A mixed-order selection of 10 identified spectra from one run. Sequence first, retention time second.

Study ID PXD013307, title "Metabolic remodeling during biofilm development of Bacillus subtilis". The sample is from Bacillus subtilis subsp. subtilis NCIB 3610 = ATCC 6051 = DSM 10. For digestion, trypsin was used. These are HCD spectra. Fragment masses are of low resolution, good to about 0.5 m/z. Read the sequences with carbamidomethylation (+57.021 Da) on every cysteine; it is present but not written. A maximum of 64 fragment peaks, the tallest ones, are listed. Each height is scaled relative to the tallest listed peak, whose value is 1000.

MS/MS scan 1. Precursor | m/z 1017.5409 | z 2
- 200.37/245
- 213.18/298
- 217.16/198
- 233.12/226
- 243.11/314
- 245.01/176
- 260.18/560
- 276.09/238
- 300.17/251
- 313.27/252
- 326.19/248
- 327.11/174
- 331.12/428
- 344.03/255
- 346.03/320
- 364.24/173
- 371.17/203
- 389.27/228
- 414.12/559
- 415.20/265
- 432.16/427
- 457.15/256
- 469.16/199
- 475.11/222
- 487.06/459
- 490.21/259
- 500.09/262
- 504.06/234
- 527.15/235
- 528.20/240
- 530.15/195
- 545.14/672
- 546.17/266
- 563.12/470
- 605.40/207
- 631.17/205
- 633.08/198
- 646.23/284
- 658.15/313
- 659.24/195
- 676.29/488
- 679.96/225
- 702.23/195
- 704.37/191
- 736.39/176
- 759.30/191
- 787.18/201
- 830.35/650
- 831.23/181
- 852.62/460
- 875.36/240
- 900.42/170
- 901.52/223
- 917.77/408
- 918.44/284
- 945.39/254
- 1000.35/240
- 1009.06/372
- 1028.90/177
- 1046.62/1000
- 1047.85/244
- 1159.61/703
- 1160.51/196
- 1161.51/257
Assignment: AQMTMIQAITDALRTELK (99%)
Peak annotations:
m/z 1046.62: y9
m/z 1159.61: y10
m/z 545.14: b5-H2O
m/z 830.35: y7
m/z 260.18: y2
m/z 414.12: b4-H2O
m/z 676.29: b6
m/z 563.12: b5
m/z 852.62: y15²⁺
m/z 331.12: b3
m/z 432.16: b4
m/z 243.11: y2-NH3
m/z 646.23: y5
m/z 490.21: y4
m/z 945.39: y8
m/z 875.36: b8
m/z 389.27: y3
m/z 679.96: y12²⁺
m/z 371.17: y3-H2O
m/z 1160.51: y10 M+1
m/z 759.30: y6
m/z 831.23: y7 M+1
m/z 736.39: y13²⁺
RT (min): 67.6

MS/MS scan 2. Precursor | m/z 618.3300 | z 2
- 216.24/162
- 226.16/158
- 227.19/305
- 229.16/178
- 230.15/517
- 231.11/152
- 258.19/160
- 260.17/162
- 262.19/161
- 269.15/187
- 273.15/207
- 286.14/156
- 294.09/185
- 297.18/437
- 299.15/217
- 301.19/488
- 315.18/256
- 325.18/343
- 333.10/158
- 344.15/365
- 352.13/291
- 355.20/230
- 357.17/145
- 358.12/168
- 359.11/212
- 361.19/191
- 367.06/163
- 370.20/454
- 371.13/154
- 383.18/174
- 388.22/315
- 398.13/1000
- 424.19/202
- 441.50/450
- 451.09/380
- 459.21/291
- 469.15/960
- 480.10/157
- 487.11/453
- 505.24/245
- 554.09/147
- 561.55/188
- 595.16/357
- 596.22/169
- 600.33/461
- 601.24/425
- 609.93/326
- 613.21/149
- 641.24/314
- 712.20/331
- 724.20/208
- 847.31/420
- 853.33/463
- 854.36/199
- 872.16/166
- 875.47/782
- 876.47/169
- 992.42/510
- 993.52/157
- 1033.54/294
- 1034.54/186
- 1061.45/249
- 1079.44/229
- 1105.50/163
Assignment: LIREEAYWR (99%)
Peak annotations:
m/z 875.47: b7
m/z 853.33: y6
m/z 595.16: y4
m/z 712.20: b6
m/z 641.24: b5
m/z 227.19: b2
m/z 1061.45: b8
m/z 505.24: y7²⁺
m/z 355.20: a3
m/z 724.20: y5
m/z 854.36: y6 M+1
m/z 361.19: y2
m/z 383.18: b3
m/z 596.22: y4 M+1
m/z 876.47: b7 M+1
m/z 1105.50: y8-NH3
RT (min): 29.4

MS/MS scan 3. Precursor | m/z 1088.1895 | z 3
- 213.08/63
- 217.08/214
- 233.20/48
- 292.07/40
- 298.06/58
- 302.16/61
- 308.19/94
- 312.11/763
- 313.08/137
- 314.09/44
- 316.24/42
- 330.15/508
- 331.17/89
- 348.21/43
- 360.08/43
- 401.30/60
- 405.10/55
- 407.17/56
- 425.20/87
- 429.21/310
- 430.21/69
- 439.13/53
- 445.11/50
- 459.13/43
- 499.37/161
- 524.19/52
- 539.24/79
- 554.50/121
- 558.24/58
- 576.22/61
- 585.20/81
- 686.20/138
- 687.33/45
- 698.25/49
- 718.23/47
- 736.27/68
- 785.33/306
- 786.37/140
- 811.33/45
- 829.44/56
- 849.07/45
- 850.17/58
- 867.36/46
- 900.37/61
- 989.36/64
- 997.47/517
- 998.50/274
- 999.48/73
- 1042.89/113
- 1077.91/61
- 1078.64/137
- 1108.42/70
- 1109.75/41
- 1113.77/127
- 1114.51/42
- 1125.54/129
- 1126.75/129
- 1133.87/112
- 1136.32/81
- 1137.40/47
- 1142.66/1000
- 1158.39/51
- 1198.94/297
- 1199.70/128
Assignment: DTIVFCMIGAANRDPEAFEQPDVFNIHR (99%)
Peak annotations:
m/z 312.11: y2
m/z 997.47: y8
m/z 330.15: b3
m/z 429.21: b4
m/z 785.33: y6
m/z 1198.94: y21²⁺
m/z 998.50: y8 M+1
m/z 217.08: b2
m/z 499.37: y8²⁺
m/z 786.37: y6 M+1
m/z 686.20: y5
m/z 1125.54: y9
m/z 1113.77: y19²⁺
m/z 1042.89: y17²⁺
m/z 425.20: y3
m/z 539.24: y4
m/z 430.21: b4 M+1
m/z 736.27: b6
m/z 213.08: y3²⁺
m/z 900.37: y7
m/z 1077.91: y18²⁺
m/z 576.22: b5
m/z 302.16: a3
m/z 558.24: b5-H2O
m/z 407.17: y3-H2O
m/z 718.23: b6-H2O
m/z 867.36: b7
m/z 687.33: y5 M+1
RT (min): 56.1

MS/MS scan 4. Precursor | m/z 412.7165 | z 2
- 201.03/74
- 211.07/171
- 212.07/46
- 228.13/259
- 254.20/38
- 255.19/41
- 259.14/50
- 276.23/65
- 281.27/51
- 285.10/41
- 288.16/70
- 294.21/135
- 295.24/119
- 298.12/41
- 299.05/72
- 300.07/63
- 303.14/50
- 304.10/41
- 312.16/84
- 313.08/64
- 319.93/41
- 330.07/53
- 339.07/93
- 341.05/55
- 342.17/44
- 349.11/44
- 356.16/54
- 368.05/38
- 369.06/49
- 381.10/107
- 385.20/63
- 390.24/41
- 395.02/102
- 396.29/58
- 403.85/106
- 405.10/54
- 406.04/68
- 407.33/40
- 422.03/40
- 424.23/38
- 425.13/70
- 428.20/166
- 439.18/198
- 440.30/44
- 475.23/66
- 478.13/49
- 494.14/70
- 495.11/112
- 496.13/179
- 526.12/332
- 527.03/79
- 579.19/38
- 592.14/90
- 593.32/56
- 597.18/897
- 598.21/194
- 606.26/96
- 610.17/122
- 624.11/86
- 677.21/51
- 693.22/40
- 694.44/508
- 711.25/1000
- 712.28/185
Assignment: INASYRT (99%)
Peak annotations:
m/z 711.25: y6
m/z 597.18: y5
m/z 526.12: y4
m/z 228.13: b2
m/z 439.18: y3
m/z 598.21: y5 M+1
m/z 712.28: y6 M+1
m/z 211.07: b2-NH3
m/z 403.85: p-H2O²⁺
m/z 527.03: y4 M+1
m/z 299.05: b3
m/z 276.23: y2
m/z 369.06: b4-NH3
m/z 440.30: y3 M+1
m/z 693.22: y6-H2O
m/z 579.19: y5-H2O
m/z 368.05: b4-H2O
RT (min): 18.8

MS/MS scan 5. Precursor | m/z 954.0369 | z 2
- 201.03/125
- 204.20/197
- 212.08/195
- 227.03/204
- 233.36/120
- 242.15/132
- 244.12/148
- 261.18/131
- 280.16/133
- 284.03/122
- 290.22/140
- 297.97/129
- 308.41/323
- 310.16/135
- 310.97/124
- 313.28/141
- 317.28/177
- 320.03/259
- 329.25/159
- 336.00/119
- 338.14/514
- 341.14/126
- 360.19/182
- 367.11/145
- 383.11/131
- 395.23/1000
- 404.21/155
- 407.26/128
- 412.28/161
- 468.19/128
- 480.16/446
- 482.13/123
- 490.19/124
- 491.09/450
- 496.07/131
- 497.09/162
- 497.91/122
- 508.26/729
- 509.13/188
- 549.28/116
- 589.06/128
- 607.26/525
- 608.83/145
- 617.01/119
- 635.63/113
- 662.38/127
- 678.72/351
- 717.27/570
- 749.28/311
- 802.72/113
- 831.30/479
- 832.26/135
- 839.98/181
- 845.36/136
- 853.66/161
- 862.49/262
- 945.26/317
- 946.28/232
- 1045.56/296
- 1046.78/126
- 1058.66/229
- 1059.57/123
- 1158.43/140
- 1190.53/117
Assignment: SLHGIVAALTINPESSIGK (99%)
Peak annotations:
m/z 395.23: b4
m/z 508.26: b5
m/z 717.27: y7
m/z 607.26: b6
m/z 338.14: b3
m/z 831.30: y8
m/z 491.09: y5
m/z 945.26: p-H2O²⁺
m/z 749.28: b8
m/z 1045.56: y10
m/z 862.49: b9
m/z 320.03: b3-H2O
m/z 1058.66: b11-H2O
m/z 204.20: y2
m/z 509.13: b5 M+1
m/z 317.28: y3
m/z 404.21: y4
m/z 367.11: a4
m/z 1158.43: y11
m/z 832.26: y8 M+1
m/z 310.16: a3
m/z 201.03: b2
m/z 490.19: b5-H2O
m/z 1059.57: b11-H2O M+1
m/z 1190.53: b12
RT (min): 49.5

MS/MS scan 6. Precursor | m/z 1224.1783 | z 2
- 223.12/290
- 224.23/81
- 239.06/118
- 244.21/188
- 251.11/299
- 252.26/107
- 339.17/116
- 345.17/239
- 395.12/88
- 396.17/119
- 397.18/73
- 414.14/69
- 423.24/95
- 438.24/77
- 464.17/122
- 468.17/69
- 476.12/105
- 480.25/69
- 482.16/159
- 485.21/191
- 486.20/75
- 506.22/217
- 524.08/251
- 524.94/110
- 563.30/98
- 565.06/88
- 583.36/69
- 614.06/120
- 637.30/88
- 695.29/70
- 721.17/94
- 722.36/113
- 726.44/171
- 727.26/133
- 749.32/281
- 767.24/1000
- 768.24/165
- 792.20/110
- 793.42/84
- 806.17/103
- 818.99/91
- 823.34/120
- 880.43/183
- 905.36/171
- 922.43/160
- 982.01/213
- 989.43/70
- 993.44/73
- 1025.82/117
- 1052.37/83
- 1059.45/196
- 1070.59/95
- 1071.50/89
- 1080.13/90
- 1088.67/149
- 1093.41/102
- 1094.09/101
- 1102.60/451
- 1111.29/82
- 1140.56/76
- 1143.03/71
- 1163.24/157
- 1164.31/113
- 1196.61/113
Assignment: LLGNSPLQVHFTFLIPSTHTPK (99%)
Peak annotations:
m/z 767.24: y7
m/z 1102.60: b20²⁺
m/z 749.32: y7-H2O
m/z 345.17: y3
m/z 982.01: y17²⁺
m/z 1059.45: b10
m/z 485.21: b5
m/z 244.21: y2
m/z 880.43: y8
m/z 905.36: b9-NH3
m/z 768.24: y7 M+1
m/z 922.43: b9
m/z 482.16: y4
m/z 464.17: y4-H2O
m/z 823.34: b8
m/z 1111.29: y20²⁺
m/z 1140.56: y10
m/z 486.20: b5 M+1
m/z 993.44: y9
m/z 695.29: b7
m/z 583.36: y5
m/z 468.17: b5-NH3
RT (min): 54.7

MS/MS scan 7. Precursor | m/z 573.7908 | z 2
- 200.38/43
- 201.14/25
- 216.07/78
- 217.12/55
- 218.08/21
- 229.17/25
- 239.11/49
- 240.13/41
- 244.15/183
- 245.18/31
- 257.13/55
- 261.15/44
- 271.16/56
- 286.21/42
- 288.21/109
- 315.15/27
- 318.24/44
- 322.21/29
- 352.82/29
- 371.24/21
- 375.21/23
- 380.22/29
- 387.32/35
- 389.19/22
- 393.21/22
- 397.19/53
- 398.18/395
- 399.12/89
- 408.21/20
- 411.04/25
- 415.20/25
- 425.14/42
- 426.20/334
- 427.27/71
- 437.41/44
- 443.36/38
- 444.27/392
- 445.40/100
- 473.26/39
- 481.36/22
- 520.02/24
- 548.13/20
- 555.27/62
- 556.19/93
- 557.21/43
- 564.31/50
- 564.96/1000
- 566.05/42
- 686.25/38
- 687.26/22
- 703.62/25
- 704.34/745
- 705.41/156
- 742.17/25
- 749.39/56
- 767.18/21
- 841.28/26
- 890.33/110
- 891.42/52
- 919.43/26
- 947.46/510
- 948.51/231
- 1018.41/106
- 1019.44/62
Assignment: QAGWMEGVIR (99%)
Peak annotations:
m/z 564.96: p-H2O²⁺
m/z 704.34: y6
m/z 947.46: y8
m/z 444.27: y4
m/z 426.20: b4-NH3 or y4-H2O
m/z 948.51: y8 M+1
m/z 705.41: y6 M+1
m/z 890.33: y7
m/z 288.21: y2
m/z 1018.41: y9
m/z 445.40: y4 M+1
m/z 556.19: b5-H2O
m/z 555.27: y5-H2O
m/z 1019.44: y9 M+1
m/z 271.16: y2-NH3
m/z 257.13: b3
m/z 891.42: y7 M+1
m/z 239.11: b3-H2O
m/z 425.14: b4-H2O
m/z 387.32: y3
m/z 841.28: b8-H2O
m/z 229.17: a3
m/z 415.20: a4
RT (min): 41.0

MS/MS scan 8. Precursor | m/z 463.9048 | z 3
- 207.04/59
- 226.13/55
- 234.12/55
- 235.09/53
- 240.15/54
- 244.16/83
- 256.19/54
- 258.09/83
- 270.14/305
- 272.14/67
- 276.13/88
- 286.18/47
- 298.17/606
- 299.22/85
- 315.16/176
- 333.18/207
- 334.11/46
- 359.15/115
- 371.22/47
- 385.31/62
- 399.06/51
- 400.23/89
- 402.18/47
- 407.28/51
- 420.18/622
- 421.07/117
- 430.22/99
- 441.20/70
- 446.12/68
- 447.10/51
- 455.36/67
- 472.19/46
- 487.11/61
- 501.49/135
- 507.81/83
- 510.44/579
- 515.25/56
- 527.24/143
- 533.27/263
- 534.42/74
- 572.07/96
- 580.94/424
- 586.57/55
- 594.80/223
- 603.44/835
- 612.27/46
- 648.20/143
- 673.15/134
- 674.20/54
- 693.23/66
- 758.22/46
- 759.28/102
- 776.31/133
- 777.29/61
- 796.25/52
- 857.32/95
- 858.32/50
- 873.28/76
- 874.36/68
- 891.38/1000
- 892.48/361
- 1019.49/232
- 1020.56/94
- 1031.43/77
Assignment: AIWKDQDISGEK (99%)
Peak annotations:
m/z 891.38: y8
m/z 603.44: y10²⁺
m/z 420.18: y4
m/z 510.44: y9²⁺
m/z 892.48: y8 M+1
m/z 533.27: y5
m/z 1019.49: y9
m/z 333.18: y3
m/z 315.16: y3-H2O
m/z 648.20: y6
m/z 776.31: y7
m/z 421.07: y4 M+1
m/z 759.28: y7-NH3
m/z 857.32: b7
m/z 1020.56: y9 M+1
m/z 276.13: y2
m/z 258.09: y2-H2O
m/z 534.42: y5 M+1
m/z 446.12: y8²⁺
m/z 777.29: y7 M+1
m/z 515.25: y5-H2O
m/z 858.32: b7 M+1
m/z 371.22: b3
m/z 402.18: y4-H2O
RT (min): 26.5

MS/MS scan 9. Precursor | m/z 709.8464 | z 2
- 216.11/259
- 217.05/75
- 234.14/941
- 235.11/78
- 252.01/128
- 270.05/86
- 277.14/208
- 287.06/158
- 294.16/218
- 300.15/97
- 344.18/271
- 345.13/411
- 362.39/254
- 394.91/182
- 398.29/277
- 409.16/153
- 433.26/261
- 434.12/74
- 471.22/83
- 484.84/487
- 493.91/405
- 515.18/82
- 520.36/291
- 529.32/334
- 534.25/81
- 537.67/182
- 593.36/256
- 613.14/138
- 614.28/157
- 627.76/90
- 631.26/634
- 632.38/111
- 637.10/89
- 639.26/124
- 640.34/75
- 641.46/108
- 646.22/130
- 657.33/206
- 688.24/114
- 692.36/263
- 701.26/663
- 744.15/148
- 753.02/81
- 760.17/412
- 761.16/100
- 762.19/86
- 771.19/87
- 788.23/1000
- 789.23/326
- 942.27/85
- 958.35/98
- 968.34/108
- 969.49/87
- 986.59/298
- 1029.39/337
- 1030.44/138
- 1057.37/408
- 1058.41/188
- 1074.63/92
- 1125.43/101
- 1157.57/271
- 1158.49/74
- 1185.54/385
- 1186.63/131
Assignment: HRDFTMPTAQSK (99%)
Peak annotations:
m/z 788.23: b6
m/z 234.14: y2
m/z 701.26: p-H2O²⁺
m/z 631.26: y6
m/z 1057.37: b9
m/z 493.91: b8²⁺
m/z 1185.54: b10
m/z 529.32: b9²⁺
m/z 789.23: b6 M+1
m/z 986.59: b8
m/z 344.18: y3-H2O
m/z 433.26: y4
m/z 216.11: y2-H2O
m/z 362.39: y3
m/z 294.16: b2
m/z 277.14: b2-NH3
m/z 657.33: b5
m/z 1058.41: b9 M+1
m/z 614.28: y6-NH3
m/z 409.16: b3
m/z 1186.63: b10 M+1
m/z 639.26: b5-H2O
m/z 632.38: y6 M+1
m/z 968.34: b8-H2O
m/z 641.46: y11²⁺
m/z 1125.43: y10
m/z 534.25: y5
m/z 434.12: y4 M+1
RT (min): 22.0

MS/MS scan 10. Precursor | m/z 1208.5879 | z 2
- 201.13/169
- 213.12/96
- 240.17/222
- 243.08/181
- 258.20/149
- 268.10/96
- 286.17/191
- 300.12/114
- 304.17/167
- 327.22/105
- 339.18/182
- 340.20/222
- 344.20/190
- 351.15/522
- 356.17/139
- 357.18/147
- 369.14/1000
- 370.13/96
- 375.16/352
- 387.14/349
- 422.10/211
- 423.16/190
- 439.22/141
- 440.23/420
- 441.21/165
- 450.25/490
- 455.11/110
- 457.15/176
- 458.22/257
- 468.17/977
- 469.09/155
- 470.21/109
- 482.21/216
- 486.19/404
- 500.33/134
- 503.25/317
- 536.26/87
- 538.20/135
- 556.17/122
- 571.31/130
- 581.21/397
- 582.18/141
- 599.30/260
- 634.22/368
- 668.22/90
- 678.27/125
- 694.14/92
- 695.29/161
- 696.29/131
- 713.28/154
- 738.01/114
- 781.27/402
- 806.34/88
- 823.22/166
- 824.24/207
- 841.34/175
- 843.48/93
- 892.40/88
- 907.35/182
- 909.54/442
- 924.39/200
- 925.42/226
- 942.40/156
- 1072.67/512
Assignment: EGVTVLNQTPSAFYQFMQAER (99%)
Peak annotations:
m/z 369.14: b4-H2O
m/z 468.17: b5-H2O
m/z 909.54: y15²⁺ or y7
m/z 486.19: b5
m/z 781.27: y6
m/z 581.21: b6-H2O
m/z 634.22: y5
m/z 375.16: y3
m/z 387.14: b4
m/z 503.25: y4
m/z 599.30: b6
m/z 458.22: a5
m/z 925.42: b9-NH3
m/z 924.39: b9-H2O
m/z 286.17: b3 or y2-H2O
m/z 841.34: b8
m/z 304.17: y2
m/z 695.29: b7-H2O
m/z 942.40: b9
m/z 469.09: b5-H2O M+1
m/z 713.28: b7
m/z 258.20: a3
m/z 357.18: y3-H2O
m/z 582.18: b6-H2O M+1
m/z 571.31: a6
m/z 738.01: y12²⁺
m/z 268.10: b3-H2O
m/z 370.13: b4-H2O M+1
m/z 892.40: y7-NH3
RT (min): 57.6